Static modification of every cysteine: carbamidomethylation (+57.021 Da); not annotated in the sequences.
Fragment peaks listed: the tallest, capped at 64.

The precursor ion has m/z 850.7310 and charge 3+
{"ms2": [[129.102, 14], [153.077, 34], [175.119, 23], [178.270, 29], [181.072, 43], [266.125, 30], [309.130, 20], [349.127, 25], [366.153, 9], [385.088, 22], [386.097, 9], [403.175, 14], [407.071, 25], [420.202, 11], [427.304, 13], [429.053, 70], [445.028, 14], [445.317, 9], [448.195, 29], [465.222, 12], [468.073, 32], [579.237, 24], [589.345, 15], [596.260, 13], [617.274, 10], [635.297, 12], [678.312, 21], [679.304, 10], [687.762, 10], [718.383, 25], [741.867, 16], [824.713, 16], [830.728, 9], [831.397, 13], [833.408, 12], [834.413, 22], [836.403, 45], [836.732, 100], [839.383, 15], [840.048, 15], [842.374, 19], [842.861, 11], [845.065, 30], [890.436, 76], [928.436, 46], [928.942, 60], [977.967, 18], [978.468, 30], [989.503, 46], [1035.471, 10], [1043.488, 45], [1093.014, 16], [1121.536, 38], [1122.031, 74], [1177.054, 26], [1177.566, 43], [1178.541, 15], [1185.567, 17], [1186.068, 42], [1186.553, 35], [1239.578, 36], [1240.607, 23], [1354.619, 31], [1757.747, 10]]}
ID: (carb)-HQGVMVGMGQKDSYVGDEAQSKR (85%); alternatively other (15%)
Molecular formula: C104H168N34O37S2 | Calculated monoisotopic mass: 2549.1751 Da | Error: -1.5 ppm
Fragment assignments: 175.119 (y1 +R), 589.345 (y5), 718.383 (y6 +E), 833.408 (y7 +D), 890.436 (y8 +G), 989.503 (y9 +V), 1239.578 (y11 +SY), 1354.619 (y12 +D), 741.867 (y13(2+) +K), 834.413 (y15(2+) +GQ), 928.436 (y17(2+) +GM), 977.967 (y18(2+) +V), 1043.488 (y19(2+) +M), 1093.014 (y20(2+) +V), 1121.536 (y21(2+) +G), 1185.567 (y22(2+) +Q), 181.072 (b1 +(carb)-H), 309.130 (b2 +Q), 366.153 (b3 +G), 465.222 (b4 +V), 596.260 (b5 +M), 1177.054 (y22-NH3(2+)), 349.127 (b3-NH3), 448.195 (b4-NH3), 579.237 (b5-NH3), 678.312 (b6-NH3), 1178.541 (b11-H2O), 153.077 (a1), 845.065 (prec-NH3(3+)), 928.942 (y17(2+) isotope), 978.468 (y18(2+) isotope), 1122.031 (y21(2+) isotope), 1177.566 (y22-NH3(2+) isotope), 1186.068 (y22(2+) isotope)

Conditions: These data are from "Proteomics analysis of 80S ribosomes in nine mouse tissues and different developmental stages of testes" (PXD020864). Sampled organism(s): Mus musculus. The study profiles the protein composition of 80S monosomes purified from nine adult mouse tissues to look for tissue-specific ribosome heterogeneity. It also profiles testes at 1, 2, 3 and 4 weeks after birth to follow ribosome composition during testis development. Proteins were cut into peptides with trypsin. Which instrument and fragmentation? Orbitrap Fusion Lumos and HCD.